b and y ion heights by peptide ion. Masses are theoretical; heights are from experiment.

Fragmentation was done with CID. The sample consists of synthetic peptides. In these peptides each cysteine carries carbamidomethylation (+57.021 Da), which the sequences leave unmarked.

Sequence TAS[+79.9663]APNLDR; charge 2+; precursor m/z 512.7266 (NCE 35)
• MZ=173.092|INT=22 [b2+]
• MZ=175.119|INT=7 [y1+]
• MZ=290.146|INT=10 [y2+]
• MZ=307.666|INT=13 [y5++]
• MZ=340.090|INT=5 [b3+]
• MZ=343.185|INT=1 [y6++]
• MZ=403.230|INT=4 [y3+]
• MZ=411.128|INT=3 [b4+]
• MZ=426.684|INT=3 [y7++]
• MZ=462.203|INT=8 [y8++]
• MZ=517.273|INT=1 [y4+]
• MZ=614.326|INT=100 [y5+]
• MZ=622.223|INT=2 [b6+]
• MZ=685.363|INT=17 [y6+]
• MZ=735.307|INT=2 [b7+]
• MZ=850.334|INT=3 [b8+]
• MZ=852.361|INT=55 [y7+]

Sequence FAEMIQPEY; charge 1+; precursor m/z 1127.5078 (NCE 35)
• MZ=348.155|INT=5 [b3+]
• MZ=408.177|INT=8 [y3+]
• MZ=479.196|INT=13 [b4+]
• MZ=536.235|INT=16 [y4+]
• MZ=592.280|INT=28 [b5+]
• MZ=649.319|INT=3 [y5+]
• MZ=720.339|INT=100 [b6+]
• MZ=780.360|INT=2 [y6+]
• MZ=817.391|INT=3 [b7+]
• MZ=909.402|INT=3 [y7+]
• MZ=946.434|INT=16 [b8+]

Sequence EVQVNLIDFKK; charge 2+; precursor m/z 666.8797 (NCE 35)
• MZ=229.118|INT=3 [b2+]
• MZ=275.208|INT=7 [y2+]
• MZ=325.697|INT=3 [y5++]
• MZ=357.177|INT=21 [b3+]
• MZ=422.276|INT=54 [y3+]
• MZ=439.261|INT=8 [y7++]
• MZ=456.245|INT=10 [b4+]
• MZ=488.795|INT=5 [y8++]
• MZ=537.303|INT=56 [y4+]
• MZ=552.824|INT=52 [y9++]
• MZ=570.288|INT=3 [b5+]
• MZ=602.358|INT=23 [y10++]
• MZ=650.387|INT=45 [y5+]
• MZ=683.372|INT=16 [b6+]
• MZ=763.471|INT=26 [y6+]
• MZ=796.456|INT=13 [b7+]
• MZ=877.514|INT=100 [y7+]
• MZ=911.483|INT=15 [b8+]
• MZ=976.583|INT=68 [y8+]
• MZ=1058.552|INT=9 [b9+]
• MZ=1104.641|INT=34 [y9+]
• MZ=1186.647|INT=5 [b10+]

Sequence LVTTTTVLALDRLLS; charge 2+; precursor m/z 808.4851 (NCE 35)
• MZ=314.207|INT=1 [b3+]
• MZ=488.319|INT=3 [y4+]
• MZ=603.346|INT=8 [y5+]
• MZ=617.350|INT=2 [b6+]
• MZ=642.880|INT=99 [b12++]
• MZ=699.422|INT=97 [b13++]
• MZ=702.409|INT=1 [y13++]
• MZ=716.430|INT=12 [y6+]
• MZ=751.943|INT=3 [y14++]
• MZ=755.964|INT=100 [b14++]
• MZ=787.467|INT=10 [y7+]
• MZ=829.503|INT=2 [b8+]
• MZ=900.540|INT=12 [b9+]
• MZ=999.620|INT=2 [y9+]
• MZ=1013.624|INT=4 [b10+]
• MZ=1100.667|INT=2 [y10+]
• MZ=1128.651|INT=3 [b11+]
• MZ=1284.752|INT=17 [b12+]
• MZ=1397.836|INT=31 [b13+]
• MZ=1403.810|INT=1 [y13+]

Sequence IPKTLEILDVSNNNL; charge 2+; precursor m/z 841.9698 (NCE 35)
• MZ=339.239|INT=3 [b3+]
• MZ=360.188|INT=5 [y3+]
• MZ=440.287|INT=5 [b4+]
• MZ=474.231|INT=7 [y4+]
• MZ=512.308|INT=4 [b9++]
• MZ=553.371|INT=10 [b5+]
• MZ=561.263|INT=34 [y5+]
• MZ=561.842|INT=11 [b10++]
• MZ=605.358|INT=4 [b11++]
• MZ=660.331|INT=27 [y6+]
• MZ=662.380|INT=9 [b12++]
• MZ=682.413|INT=40 [b6+]
• MZ=719.401|INT=21 [b13++]
• MZ=736.901|INT=3 [y13++]
• MZ=775.358|INT=26 [y7+]
• MZ=776.422|INT=68 [b14++]
• MZ=785.428|INT=52 [y14++]
• MZ=795.497|INT=70 [b7+]
• MZ=888.442|INT=24 [y8+]
• MZ=908.582|INT=66 [b8+]
• MZ=1001.526|INT=13 [y9+]
• MZ=1023.608|INT=52 [b9+]
• MZ=1122.677|INT=100 [b10+]
• MZ=1130.569|INT=6 [y10+]
• MZ=1209.709|INT=19 [b11+]
• MZ=1243.653|INT=2 [y11+]
• MZ=1323.752|INT=8 [b12+]
• MZ=1344.701|INT=2 [y12+]
• MZ=1437.795|INT=5 [b13+]
• MZ=1472.796|INT=2 [y13+]